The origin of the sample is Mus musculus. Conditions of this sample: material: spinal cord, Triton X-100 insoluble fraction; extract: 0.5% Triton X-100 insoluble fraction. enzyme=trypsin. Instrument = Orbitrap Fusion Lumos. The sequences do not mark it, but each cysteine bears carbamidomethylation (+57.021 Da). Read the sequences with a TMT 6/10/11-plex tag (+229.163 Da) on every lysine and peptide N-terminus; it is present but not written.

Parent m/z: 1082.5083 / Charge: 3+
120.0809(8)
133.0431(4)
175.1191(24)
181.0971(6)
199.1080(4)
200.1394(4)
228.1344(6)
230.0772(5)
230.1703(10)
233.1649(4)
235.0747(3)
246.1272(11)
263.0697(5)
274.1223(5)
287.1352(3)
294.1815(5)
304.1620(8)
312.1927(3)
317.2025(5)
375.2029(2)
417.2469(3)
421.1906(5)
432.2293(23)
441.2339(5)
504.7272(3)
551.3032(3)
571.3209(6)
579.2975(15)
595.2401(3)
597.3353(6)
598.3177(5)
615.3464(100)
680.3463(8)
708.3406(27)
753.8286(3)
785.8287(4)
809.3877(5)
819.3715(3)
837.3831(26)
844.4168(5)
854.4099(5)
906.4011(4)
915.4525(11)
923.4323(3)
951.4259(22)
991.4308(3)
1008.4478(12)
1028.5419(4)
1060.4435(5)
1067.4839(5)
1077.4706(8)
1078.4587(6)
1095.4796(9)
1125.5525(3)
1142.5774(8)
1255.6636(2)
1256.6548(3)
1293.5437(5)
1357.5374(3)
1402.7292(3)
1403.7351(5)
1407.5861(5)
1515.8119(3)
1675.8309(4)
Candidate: SDFEENGSM[Oxidation]DNVCLFLNLANDPTIER [confident, 99%]
Theoretical neutral mass: 3244.4855 Da | Error: +5.4 ppm | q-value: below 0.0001 | Source protein: V-type proton ATPase subunit B, brain isoform (Atp6v1b2, P62814) | Location: 246-271 | Protein's organism: Mus musculus
Identified fragments:
m/z 120.08: Imm-F
m/z 133.04: Imm-C(cam)
m/z 175.12: y1
m/z 181.10: PT-H2O internal
m/z 199.11: PT internal
m/z 200.14: LN-CO internal
m/z 228.13: LN internal
m/z 230.08: DN internal
m/z 230.17: intact tag
m/z 235.07: SM[Oxidation] internal
m/z 246.13: CL-CO internal
m/z 263.07: M[Oxidation]D internal
m/z 274.12: CL internal
m/z 287.14: y2-NH3
m/z 294.18: PTI-H2O internal
m/z 304.16: y2
m/z 312.19: PTI internal
m/z 317.20: b1
m/z 375.20: FLN internal
m/z 417.25: y3
m/z 421.19: CLF internal
m/z 432.23: b2
m/z 441.23: PTIE internal
m/z 551.30: a3
m/z 579.30: b3
m/z 597.34: y5-H2O
m/z 598.32: y5-NH3
m/z 615.35: y5
m/z 680.35: a4
m/z 708.34: b4
m/z 809.39: a5
m/z 819.37: b5-H2O
m/z 837.38: b5
m/z 844.42: y7
m/z 915.45: y8
m/z 923.43: a6
m/z 951.43: b6
m/z 1008.45: b7
m/z 1028.54: y9
m/z 1067.48: a8
m/z 1077.47: b8-H2O
m/z 1078.46: b8-NH3
m/z 1095.48: b8
m/z 1125.55: y10-NH3
m/z 1142.58: y10
m/z 1255.66: y11
m/z 1293.54: b10-CH4SO
m/z 1357.54: b10
m/z 1402.73: y12
m/z 1403.74: y12 isotope
m/z 1407.59: b11-CH4SO
m/z 1515.81: y13